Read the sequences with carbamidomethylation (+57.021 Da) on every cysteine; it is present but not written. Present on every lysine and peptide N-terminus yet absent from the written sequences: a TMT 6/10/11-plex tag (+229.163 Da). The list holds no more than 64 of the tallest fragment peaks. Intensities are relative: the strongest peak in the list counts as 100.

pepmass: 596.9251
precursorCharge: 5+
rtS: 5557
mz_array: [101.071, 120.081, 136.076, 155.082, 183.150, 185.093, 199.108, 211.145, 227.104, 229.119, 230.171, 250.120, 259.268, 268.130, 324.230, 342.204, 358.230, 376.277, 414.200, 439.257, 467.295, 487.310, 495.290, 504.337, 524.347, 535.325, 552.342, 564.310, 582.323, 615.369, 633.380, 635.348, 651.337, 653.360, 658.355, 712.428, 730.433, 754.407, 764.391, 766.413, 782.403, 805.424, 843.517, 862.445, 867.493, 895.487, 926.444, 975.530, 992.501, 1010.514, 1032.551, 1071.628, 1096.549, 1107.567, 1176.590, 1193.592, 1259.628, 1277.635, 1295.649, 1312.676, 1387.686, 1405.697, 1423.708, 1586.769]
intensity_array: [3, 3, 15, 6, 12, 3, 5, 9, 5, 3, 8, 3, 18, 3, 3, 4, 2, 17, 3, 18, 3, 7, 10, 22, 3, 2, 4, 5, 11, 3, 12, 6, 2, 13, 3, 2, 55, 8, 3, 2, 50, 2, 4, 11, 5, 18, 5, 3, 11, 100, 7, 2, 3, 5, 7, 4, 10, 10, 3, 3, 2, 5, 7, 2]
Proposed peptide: GAHSAEIDPSTQYPIIDLLPEQK
Chance of being right: 0.99
Mods: only the fixed ones; Elemental formula: C128[13C]8H216N30[15N]2O42; Theoretical neutral mass: 2979.5959 Da; Precursor mass error: -2.3 ppm; Matched intensity: 84%; Bond coverage: 17 of 22; From protein: CTP synthase (pyrG, P13242); Protein positions: 400-422; Taxon: Bacillus subtilis
Assignments: Imm-Q (101.071); Imm-Y (136.076); PI-CO internal (183.150); PS internal (185.093); PE-CO internal (199.108); PI internal (211.145); PE internal (227.104); ID internal (229.119); whole tag (230.171); PII internal (324.230); IID internal (342.204); b2 (358.230); y1 (376.277); PSTQ internal (414.200); PIID internal (439.257); a3 (467.295); y2-NH3 (487.310); b3 (495.290); y2 (504.337); PIIDL internal (552.342); b4-H2O (564.310); b4 (582.323); y3-H2O (615.369); y3 (633.380); b5-H2O (635.348); b5 (653.360); y4-H2O (712.428); y4 (730.433); a6 (754.407); b6-H2O (764.391); b6 (782.403); y5 (843.517); a7 (867.493); b7 (895.487); b8-H2O (992.501); b8 (1010.514); y7 (1071.628); b9 (1107.567); b10-H2O (1176.590); b11-H2O (1277.635); b11 (1295.649); b12-H2O (1405.697); b12 (1423.708); b13 (1586.769)

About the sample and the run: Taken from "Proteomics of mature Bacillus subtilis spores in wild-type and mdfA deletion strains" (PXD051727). Species sampled: Bacillus subtilis PY79. Experimental condition: strain: PY79; material: mature spores; extract: high pH reversed-phase peptide fraction; fraction: 3. Digestion of the proteins employed trypsin. Source instrument: Orbitrap Fusion.